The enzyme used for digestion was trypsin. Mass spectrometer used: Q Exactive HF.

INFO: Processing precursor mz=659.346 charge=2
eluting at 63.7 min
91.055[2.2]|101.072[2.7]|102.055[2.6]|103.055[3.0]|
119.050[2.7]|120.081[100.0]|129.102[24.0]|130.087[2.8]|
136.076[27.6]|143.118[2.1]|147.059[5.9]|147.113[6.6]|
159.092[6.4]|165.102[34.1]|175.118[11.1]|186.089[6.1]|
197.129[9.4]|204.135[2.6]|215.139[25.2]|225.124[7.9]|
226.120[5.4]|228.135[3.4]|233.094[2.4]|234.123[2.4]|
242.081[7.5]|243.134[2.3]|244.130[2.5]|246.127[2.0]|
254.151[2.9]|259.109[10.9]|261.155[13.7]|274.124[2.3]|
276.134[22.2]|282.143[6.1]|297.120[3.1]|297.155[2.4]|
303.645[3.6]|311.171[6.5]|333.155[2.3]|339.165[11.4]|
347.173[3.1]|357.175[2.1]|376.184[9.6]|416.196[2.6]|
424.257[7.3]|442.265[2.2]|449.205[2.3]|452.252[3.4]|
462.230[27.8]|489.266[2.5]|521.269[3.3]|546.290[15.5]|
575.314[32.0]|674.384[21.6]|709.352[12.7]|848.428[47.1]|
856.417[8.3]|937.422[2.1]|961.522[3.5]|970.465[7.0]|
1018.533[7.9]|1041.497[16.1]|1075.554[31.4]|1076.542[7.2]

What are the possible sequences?
ELGGLC(+71.04)VIGTER
Confidence: 90%

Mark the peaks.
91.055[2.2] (none)|101.072[2.7] (none)|102.055[2.6] (a1)|103.055[3.0] (none)|
119.050[2.7] (none)|120.081[100.0] (none)|129.102[24.0] (none)|130.087[2.8] (none)|
136.076[27.6] (none)|143.118[2.1] (none)|147.059[5.9] (none)|147.113[6.6] (none)|
159.092[6.4] (none)|165.102[34.1] (none)|175.118[11.1] (y1)|186.089[6.1] (none)|
197.129[9.4] (none)|204.135[2.6] (none)|215.139[25.2] (a2)|225.124[7.9] (b2-18)|
226.120[5.4] (none)|228.135[3.4] (internal-LGG)|233.094[2.4] (none)|234.123[2.4] (none)|
242.081[7.5] (none)|243.134[2.3] (b2)|244.130[2.5] (none)|246.127[2.0] (none)|
254.151[2.9] (none)|259.109[10.9] (none)|261.155[13.7] (none)|274.124[2.3] (none)|
276.134[22.2] (none)|282.143[6.1] (b3-18)|297.120[3.1] (none)|297.155[2.4] (none)|
303.645[3.6] (none)|311.171[6.5] (none)|333.155[2.3] (none)|339.165[11.4] (b4-18)|
347.173[3.1] (none)|357.175[2.1] (b4)|376.184[9.6] (none)|416.196[2.6] (none)|
424.257[7.3] (none)|442.265[2.2] (none)|449.205[2.3] (none)|452.252[3.4] (b5-18)|
462.230[27.8] (y4)|489.266[2.5] (none)|521.269[3.3] (none)|546.290[15.5] (none)|
575.314[32.0] (y5)|674.384[21.6] (y6)|709.352[12.7] (none)|848.428[47.1] (y7)|
856.417[8.3] (none)|937.422[2.1] (none)|961.522[3.5] (none)|970.465[7.0] (none)|
1018.533[7.9] (y9)|1041.497[16.1] (none)|1075.554[31.4] (y10)|1076.542[7.2] (none)

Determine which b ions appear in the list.
b2 and b4.

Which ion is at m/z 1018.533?
mz=1018.533; ion=y9; description=the last 9 residues (GLCVIGTER), charge 1+

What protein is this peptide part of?
Protein translocase subunit SecA (secA, Q8DSF0), residues 502 to 513.